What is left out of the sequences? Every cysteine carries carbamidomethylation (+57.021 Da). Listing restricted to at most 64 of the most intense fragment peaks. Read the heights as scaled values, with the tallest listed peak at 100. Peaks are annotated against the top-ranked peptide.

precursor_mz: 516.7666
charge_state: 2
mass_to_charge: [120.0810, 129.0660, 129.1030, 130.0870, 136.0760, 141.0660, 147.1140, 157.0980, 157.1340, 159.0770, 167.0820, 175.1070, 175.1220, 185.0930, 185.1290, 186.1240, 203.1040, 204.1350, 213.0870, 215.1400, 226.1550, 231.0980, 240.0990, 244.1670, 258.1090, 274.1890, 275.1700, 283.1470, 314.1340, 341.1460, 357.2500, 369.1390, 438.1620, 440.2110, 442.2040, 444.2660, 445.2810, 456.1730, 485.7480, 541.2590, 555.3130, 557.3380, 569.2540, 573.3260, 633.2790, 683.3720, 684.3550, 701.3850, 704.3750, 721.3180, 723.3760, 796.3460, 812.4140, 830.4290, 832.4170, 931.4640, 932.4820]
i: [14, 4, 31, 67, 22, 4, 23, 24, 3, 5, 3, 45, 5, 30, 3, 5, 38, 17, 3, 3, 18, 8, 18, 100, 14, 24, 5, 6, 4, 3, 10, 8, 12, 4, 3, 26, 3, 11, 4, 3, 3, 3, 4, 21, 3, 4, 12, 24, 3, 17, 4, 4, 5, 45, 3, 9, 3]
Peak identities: {"y1-H2O": 129.10, "y1-NH3": 130.09, "y1": 147.11, "a2": 175.11, "b2-H2O": 185.09, "b2": 203.10, "int TE-H2O": 213.09, "y2-H2O": 226.16, "int TE": 231.10, "int EQ-H2O": 240.10, "y2": 244.17, "int EQ": 258.11, "b3-H2O": 314.13, "y3": 357.25, "y5-H2O": 555.31, "y5": 573.33, "y6-H2O": 683.37, "y6-NH3": 684.36, "y6": 701.39, "y7-H2O": 812.41, "y7": 830.43, "y8": 931.46}
Ranking:
* TTEQESLPK	near certain, 99%
Formula: C43H73N11O18
Matched intensity: 67%
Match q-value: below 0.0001

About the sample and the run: The origin of the sample is Arabidopsis thaliana. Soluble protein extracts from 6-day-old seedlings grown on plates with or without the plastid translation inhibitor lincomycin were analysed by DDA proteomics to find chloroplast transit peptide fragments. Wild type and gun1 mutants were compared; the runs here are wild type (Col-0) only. Experimental condition: strain: Col-0; genotype: wild type; material: seedlings (cotyledons); treatment: lincomycin; time: 6 days after sowing; extract: soluble protein fraction. Proteolysis was carried out with trypsin. Note that the instrument was Q Exactive.